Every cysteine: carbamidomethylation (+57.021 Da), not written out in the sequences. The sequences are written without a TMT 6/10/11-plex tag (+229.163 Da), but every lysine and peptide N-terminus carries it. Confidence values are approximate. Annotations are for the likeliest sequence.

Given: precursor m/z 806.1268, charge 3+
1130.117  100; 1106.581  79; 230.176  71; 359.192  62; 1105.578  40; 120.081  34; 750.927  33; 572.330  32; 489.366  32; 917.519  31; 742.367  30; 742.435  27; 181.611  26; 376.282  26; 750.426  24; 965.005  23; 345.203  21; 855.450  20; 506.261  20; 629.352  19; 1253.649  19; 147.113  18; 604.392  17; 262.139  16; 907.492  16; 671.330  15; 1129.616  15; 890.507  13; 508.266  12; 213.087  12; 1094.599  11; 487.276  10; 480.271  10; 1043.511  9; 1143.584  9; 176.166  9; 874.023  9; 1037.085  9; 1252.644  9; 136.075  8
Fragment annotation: 136.075 (Y immonium), 345.203 (b1), 376.282 (y1), 480.271 (a2), 489.366 (y2), 508.266 (b2), 604.392 (y3), 671.330 (b3), 742.367 (b4), 750.426 (b9++), 750.927 (b9++ M+1), 855.450 (b5), 917.519 (y6), 1043.511 (b7)
Suggested sequence: DYYAIMGVKPTDDLK (99%)
Mods: only the fixed ones
Molecular formula: C102[13C]12H181N20[15N]3O31S
Error: +10.6 ppm
Bonds covered: 10 of 14
Protein match: Curved DNA-binding protein (cbpA, Q7AFV7)
Taxon: Escherichia coli
Order not fixed by the main ion series: M6-G7, V8-K9, P10-D12

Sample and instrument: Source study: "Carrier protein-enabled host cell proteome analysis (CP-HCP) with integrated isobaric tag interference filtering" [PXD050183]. In terms of species, the sample is from Escherichia coli. Recorded for this sample: strain: DH5-alpha; material: cell lysate digest; medium: LB broth. For digestion, trypsin was used. The peptide ions were fragmented by HCD; the mass spectrometer was Orbitrap Fusion.